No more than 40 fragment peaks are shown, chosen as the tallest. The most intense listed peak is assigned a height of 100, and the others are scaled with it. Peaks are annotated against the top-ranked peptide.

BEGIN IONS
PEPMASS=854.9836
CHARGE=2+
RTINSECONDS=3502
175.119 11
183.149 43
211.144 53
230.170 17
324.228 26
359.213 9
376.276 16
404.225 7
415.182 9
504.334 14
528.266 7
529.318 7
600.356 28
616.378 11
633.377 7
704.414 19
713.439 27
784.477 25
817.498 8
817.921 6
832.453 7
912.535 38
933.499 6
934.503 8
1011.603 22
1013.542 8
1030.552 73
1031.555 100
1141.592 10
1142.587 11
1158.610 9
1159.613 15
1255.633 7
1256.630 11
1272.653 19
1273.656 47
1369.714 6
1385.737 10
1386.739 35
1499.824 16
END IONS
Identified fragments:
| m/z | ion |
|---|---|
| 175.119 | y1 |
| 183.149 | a2 |
| 211.144 | b2 |
| 324.228 | b3 |
| 404.225 | y4 |
| 415.182 | int(PTSE) |
| 528.266 | int(PTSEI) |
| 616.378 | y6 |
| 832.453 | y8 |
| 933.499 | y9 |
| 1030.552 | y10 |
| 1141.592 | y11-NH3 |
| 1142.587 | y11-NH3 13C |
| 1158.610 | y11 |
| 1255.633 | y12-NH3 |
| 1272.653 | y12 |
| 1385.737 | y13 |
Plausible peptides:
1) LPILNQPTSEIVASAR	99%
Modifications: none
Formula: C75H129N21O24
Bond coverage: 10 of 15
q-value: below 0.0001
Taxon: Mus musculus
Measured neutral mass: 1707.953 Da
Residues whose order the peaks leave open: L1-P2, S9-E10, I11-V12, A13-A15

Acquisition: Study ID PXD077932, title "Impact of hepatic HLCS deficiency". Material from Mus musculus was analysed. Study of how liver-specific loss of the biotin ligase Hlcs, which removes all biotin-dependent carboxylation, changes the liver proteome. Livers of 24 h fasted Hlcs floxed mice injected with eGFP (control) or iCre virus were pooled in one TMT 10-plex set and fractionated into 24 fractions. Sample conditions: run type: fraction series; material: liver; genotype: Hlcs floxed; time: 24 h fasted; tmt mix: eGFP-injected control and iCre-injected Hlcs liver knockout; fraction: 14. Protease for the digest: trypsin. Fragmentation: HCD; instrument: Orbitrap Fusion Lumos.